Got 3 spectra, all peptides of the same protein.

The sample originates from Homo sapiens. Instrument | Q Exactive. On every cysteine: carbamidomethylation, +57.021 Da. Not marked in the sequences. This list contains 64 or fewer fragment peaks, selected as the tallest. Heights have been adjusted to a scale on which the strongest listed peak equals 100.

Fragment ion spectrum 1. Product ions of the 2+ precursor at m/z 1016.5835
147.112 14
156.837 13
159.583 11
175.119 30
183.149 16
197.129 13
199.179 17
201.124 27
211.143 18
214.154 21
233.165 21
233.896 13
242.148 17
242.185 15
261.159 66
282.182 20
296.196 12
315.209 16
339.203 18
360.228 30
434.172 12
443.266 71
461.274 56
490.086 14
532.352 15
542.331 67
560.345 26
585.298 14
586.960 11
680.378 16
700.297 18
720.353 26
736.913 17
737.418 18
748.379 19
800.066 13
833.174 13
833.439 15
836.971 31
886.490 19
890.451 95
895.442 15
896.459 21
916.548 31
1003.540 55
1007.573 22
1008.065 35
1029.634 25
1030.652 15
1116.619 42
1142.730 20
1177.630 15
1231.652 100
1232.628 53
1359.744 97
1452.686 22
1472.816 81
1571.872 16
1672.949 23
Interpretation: FLVTVIKDLLGLCEQKR (confidence 0.99)
Fragment matches:
  175.119 y1
  201.124 internal-VT
  233.165 a2
  242.185 internal-IK
  261.159 b2
  360.228 b3
  443.266 b4-H2O
  461.274 b4
  532.352 a5
  542.331 b5-H2O
  560.345 b5
  680.378 y11++
  720.353 y5
  736.913 b13++
  737.418 b13++ M+1
  833.439 y6
  836.971 y14++
  886.490 y15++
  890.451 y7
  916.548 b8
  1003.540 y8
  1007.573 p-H2O++
  1008.065 p-NH3++
  1029.634 b9
  1030.652 b9 M+1
  1116.619 y9
  1142.730 b10
  1231.652 y10
  1359.744 y11
  1571.872 y13
  1672.949 y14

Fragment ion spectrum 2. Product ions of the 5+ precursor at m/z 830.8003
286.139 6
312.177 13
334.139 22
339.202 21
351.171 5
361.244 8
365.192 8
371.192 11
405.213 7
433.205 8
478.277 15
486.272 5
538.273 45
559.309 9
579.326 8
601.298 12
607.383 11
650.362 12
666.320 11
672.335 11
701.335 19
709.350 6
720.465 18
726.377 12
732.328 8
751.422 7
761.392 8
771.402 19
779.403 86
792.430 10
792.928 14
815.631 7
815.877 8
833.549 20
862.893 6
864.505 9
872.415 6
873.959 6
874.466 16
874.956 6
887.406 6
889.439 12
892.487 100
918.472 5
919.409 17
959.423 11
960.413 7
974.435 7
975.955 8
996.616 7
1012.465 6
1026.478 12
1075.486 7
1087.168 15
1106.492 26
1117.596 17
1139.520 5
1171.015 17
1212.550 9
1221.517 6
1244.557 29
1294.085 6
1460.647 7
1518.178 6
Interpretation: LGGHITAEIPQIFDAVFECTLNM(ox)INKDFEEYPEHR (confidence 0.99)
Fragment matches:
  286.139 internal-DAV
  312.177 y2
  334.139 internal-FDA
  339.202 internal-IPQ
  351.171 y5++
  365.192 b4
  433.205 internal-FDAV
  478.277 b5
  486.272 b10-H2O++
  538.273 y4
  559.309 b11++
  579.326 b6
  601.298 internal-PQIFD
  650.362 b7
  672.335 internal-PQIFDA
  701.335 y5
  732.328 y11++
  761.392 b8-H2O
  779.403 b8
  864.505 a9
  887.406 y14-CH4SO++
  892.487 b9
  919.409 y14++
  959.423 y7
  960.413 y7 M+1
  975.955 y15++
  1026.478 y16++
  1106.492 y8
  1117.596 b11
  1171.015 y18++
  1212.550 y19-CH4SO++
  1221.517 y9
  1244.557 y19++
  1294.085 y20++
  1460.647 y23++

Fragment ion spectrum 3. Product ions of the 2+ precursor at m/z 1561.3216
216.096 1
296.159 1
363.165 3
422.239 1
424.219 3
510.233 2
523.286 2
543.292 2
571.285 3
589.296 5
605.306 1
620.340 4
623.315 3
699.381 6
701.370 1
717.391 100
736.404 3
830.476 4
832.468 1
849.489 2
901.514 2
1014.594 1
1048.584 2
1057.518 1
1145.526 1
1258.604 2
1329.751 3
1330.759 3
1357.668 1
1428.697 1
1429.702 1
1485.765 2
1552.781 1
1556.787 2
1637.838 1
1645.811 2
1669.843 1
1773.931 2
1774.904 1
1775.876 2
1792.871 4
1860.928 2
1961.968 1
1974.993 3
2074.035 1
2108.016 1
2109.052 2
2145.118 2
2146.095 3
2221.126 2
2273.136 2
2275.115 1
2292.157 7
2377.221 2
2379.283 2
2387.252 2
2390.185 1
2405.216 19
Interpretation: TNFFLLLQAVNSHCFPAFLAIPPTQFK (confidence 0.99)
Fragment matches:
  216.096 b2
  296.159 internal-PPT
  363.165 b3
  422.239 y3
  424.219 internal-PPTQ
  510.233 b4
  523.286 y4
  571.285 internal-PPTQF
  605.306 b5-H2O
  620.340 y5
  623.315 b5
  699.381 y6-H2O
  717.391 y6
  736.404 b6
  830.476 y7
  832.468 b7-NH3
  849.489 b7
  901.514 y8
  1014.594 y9
  1048.584 b9
  1329.751 y12
  1330.759 y12 M+1
  1485.765 b13
  1552.781 p-NH3++
  1645.811 b14
  1773.931 y15
  1774.904 b15-H2O
  1775.876 b15-NH3
  1792.871 b15
  1860.928 y16
  1974.993 y17
  2074.035 y18
  2108.016 b18
  2109.052 b18 M+1
  2145.118 y19
  2146.095 y19 M+1
  2221.126 b19
  2273.136 y20
  2275.115 b20-NH3
  2292.157 b20
  2377.221 a21
  2387.252 b21-H2O
  2405.216 b21

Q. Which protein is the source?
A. Exportin-1 (XPO1, O14980).

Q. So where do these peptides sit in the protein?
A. FLVTVIKDLLGLCEQKR (516-532), LGGHITAEIPQIFDAVFECTLNMINKDFEEYPEHR (811-845), TNFFLLLQAVNSHCFPAFLAIPPTQFK (846-872).

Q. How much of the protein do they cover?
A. Sequence coverage: 79/1071 residues, 7%.